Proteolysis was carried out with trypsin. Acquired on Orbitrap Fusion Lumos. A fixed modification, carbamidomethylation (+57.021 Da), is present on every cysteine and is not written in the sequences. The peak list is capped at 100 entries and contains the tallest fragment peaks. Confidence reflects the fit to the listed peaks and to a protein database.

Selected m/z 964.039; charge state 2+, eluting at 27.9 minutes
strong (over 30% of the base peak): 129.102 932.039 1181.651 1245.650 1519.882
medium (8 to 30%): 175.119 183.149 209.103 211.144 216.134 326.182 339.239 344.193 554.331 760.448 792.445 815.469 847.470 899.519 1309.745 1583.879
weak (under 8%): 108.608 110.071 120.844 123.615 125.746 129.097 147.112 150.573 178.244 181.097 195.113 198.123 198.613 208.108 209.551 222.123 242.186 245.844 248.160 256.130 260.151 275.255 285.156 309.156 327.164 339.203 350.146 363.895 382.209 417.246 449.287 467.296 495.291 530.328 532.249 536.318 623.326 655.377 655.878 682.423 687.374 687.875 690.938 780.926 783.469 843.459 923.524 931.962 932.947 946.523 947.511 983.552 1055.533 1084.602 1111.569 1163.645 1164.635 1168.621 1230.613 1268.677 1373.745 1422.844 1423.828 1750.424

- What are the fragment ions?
  y1 at 175.119, y3 at 417.246, y4 at 530.328, y7 at 847.470, y11 at 1245.650, y11^2+ at 623.326, y12 at 1373.745, y12^2+ at 687.374, y14 at 1583.879, y14^2+ at 792.445, b2 at 216.134, b3 at 344.193, b5 at 554.331, b6 at 682.423, y7-64 at 783.469, y9-64 at 983.552, y10-64 at 1084.602, y11-64 at 1181.651, y12-64 at 1309.745, y12-64^2+ at 655.377, y14-64 at 1519.882, y14-64^2+ at 760.448, b2-18 at 198.123, b3-18 at 326.182, b3-17 at 327.164, b5-18 at 536.318, precursor-64^2+ at 932.039, internal-QPI at 339.203, internal-PIK at 339.239, internal-KQPI at 467.296, y12-64^2+ isotope at 655.878, y12^2+ isotope at 687.875

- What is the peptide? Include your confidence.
  SKQPIKPTAEGM[Oxidation]LIIER (98%)

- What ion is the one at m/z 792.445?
  That's y14^2+ at m/z 792.445, in other words the last 14 residues (PIKPTAEGMLIIER), charge 2+.